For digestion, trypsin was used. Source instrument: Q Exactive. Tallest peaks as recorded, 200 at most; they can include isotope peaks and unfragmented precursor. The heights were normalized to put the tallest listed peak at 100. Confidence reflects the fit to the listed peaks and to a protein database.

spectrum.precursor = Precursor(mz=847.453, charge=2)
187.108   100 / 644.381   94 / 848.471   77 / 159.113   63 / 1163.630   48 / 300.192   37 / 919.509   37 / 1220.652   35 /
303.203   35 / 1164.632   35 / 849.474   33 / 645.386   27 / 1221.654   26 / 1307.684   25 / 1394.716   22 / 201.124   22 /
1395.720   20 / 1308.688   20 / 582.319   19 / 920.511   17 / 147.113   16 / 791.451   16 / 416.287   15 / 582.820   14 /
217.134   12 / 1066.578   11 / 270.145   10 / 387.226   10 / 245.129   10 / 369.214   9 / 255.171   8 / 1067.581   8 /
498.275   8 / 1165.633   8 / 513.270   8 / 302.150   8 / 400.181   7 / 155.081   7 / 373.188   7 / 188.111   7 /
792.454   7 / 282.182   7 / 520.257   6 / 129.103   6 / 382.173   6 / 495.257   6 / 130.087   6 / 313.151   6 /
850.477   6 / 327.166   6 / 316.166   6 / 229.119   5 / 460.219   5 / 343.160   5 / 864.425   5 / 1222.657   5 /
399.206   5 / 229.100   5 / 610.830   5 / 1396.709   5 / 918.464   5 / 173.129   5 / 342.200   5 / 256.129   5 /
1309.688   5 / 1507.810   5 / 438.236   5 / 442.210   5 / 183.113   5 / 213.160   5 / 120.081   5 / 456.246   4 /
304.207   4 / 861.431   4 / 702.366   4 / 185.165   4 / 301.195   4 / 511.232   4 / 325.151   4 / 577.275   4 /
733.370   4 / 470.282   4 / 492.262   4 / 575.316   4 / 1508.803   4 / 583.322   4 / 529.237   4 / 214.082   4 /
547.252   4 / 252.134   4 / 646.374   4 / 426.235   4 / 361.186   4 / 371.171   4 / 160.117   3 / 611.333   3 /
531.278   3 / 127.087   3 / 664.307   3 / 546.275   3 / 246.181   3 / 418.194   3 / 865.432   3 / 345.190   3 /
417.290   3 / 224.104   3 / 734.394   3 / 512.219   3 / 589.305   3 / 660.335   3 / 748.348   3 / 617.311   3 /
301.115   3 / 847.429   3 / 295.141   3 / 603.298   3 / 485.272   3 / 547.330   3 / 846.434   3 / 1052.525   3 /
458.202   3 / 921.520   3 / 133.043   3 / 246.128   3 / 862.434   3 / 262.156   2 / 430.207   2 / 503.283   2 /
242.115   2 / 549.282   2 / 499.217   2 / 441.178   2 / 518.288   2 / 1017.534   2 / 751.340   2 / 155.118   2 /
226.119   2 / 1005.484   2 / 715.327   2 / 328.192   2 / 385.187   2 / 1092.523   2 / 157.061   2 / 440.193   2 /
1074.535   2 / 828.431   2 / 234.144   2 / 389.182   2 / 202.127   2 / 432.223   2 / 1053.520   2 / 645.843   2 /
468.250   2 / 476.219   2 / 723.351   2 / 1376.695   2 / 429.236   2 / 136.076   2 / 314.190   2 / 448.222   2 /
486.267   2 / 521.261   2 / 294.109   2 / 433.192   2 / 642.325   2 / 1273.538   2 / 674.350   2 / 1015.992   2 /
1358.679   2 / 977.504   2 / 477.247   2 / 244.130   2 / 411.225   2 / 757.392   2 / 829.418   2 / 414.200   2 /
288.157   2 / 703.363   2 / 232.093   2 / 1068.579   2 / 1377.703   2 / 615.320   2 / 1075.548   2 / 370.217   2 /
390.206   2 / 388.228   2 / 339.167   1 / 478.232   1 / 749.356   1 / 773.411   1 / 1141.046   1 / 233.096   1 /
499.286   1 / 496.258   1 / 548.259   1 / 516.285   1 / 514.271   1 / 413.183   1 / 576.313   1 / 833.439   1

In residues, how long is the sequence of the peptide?
The peptide has 17 residues.

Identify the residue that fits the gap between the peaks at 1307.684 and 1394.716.
The spacing of 87.032 matches serine (S), whose residue mass is 87.032.

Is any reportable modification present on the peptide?
Nope.

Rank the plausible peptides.
SVLSSGPFAGFPMIGVK
Certainty: 99%
Lower-ranked matches: none in contention

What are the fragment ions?
147.113	y_1
246.181	y_2
303.203	y_3
416.287	y_4
547.330	y_5
644.381	y_6
791.451	y_7
919.509	y_9
1066.578	y_10
1163.630	y_11
582.319	y_11++
1220.652	y_12
610.830	y_12++
1307.684	y_13
1394.716	y_14
1507.810	y_15
187.108	b_2
300.192	b_3
387.226	b_4
531.278	b_6
129.103	y_1-H2O
130.087	y_1-NH3
1376.695	y_14-H2O
282.182	b_3-H2O
369.214	b_4-H2O
456.246	b_5-H2O
513.270	b_6-H2O
757.392	b_8-H2O
828.431	b_9-H2O
159.113	a_2
503.283	a_6
127.087	int. GP-CO
155.081	int. GP
173.129	int. LS-CO
183.113	int. LS-H2O
185.165	int. VL-CO
201.124	int. LS
213.160	int. VL
214.082	int. SSG-H2O
217.134	int. PF-CO
224.104	int. SGP-H2O
229.100	int. PM
232.093	int. SSG
242.115	int. SGP
245.129	int. PF
270.145	int. LSS-H2O
288.157	int. LSS
302.150	int. GPF
316.166	int. PFA
373.188	int. GPFA
389.182	int. SGPF
399.206	int. PMIG
433.192	int. GFPM
498.275	int. PMIGV
520.257	int. PFAGF
617.311	int. PFAGFP
120.081	imm. F
160.117	a_2 isotope
188.111	b_2 isotope
202.127	int. LS isotope
301.195	b_3 isotope
304.207	y_3 isotope
370.217	b_4-H2O isotope
388.228	b_4 isotope
417.290	y_4 isotope
514.271	b_6-H2O isotope
521.261	int. PFAGF isotope
582.820	y_11++ isotope
583.322	y_11++ 2nd isotope
611.333	y_12++ isotope
645.386	y_6 isotope
792.454	y_7 isotope
920.511	y_9 isotope
921.520	y_9 2nd isotope
1067.581	y_10 isotope
1068.579	y_10 2nd isotope
1164.632	y_11 isotope
1165.633	y_11 2nd isotope
1221.654	y_12 isotope
1222.657	y_12 2nd isotope
1308.688	y_13 isotope
1309.688	y_13 2nd isotope
1377.703	y_14-H2O isotope
1395.720	y_14 isotope
1508.803	y_15 isotope

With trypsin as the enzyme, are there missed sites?
The peptide contains none.

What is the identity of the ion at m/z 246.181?
The ion y_2 accounts for m/z 246.181: the last 2 residues (VK), charge 1+.

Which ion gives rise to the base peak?
m/z 187.108 is labelled b_2, which refers to the first 2 residues (SV), charge 1+.

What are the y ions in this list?
y1, y2, y3, y4, y5, y6, y7, y9, y10, y11, y12, y13, y14 and y15.